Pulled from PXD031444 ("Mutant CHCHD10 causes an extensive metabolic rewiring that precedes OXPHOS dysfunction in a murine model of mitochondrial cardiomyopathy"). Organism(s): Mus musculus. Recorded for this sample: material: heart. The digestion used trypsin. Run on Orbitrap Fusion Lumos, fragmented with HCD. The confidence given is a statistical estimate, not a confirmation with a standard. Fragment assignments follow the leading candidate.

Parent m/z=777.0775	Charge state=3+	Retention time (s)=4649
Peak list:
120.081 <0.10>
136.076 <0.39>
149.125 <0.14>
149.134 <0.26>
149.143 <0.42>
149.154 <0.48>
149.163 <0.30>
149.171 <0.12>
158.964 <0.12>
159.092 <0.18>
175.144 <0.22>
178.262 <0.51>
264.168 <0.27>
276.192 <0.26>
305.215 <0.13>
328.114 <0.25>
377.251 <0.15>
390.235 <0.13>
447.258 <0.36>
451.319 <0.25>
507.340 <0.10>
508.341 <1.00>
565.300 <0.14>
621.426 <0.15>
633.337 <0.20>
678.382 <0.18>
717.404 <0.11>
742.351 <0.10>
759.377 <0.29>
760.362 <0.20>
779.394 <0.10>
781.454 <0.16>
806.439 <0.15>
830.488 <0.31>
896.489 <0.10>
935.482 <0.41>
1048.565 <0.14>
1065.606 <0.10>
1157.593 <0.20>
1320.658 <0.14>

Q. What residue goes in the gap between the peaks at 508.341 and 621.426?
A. Taking the difference yields 113.085, in agreement with leucine or isoleucine (L/I), residue mass 113.084.

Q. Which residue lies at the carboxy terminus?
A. Lysine [K].

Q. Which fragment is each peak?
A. 136.076 (immonium Y) | 305.215 (tag ion) | 328.114 (internal-PDD) | 451.319 (y1) | 508.341 (y2) | 621.426 (y3) | 717.404 (b6) | 781.454 (y4) | 830.488 (b7) | 896.489 (y5) | 1157.593 (b10) | 1320.658 (b11)

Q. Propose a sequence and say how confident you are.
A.
1) QLHPQLLPDDYLDC(+57.02)LGK(+304.21) - 99%

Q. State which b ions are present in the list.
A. b6, b7, b10 and b11.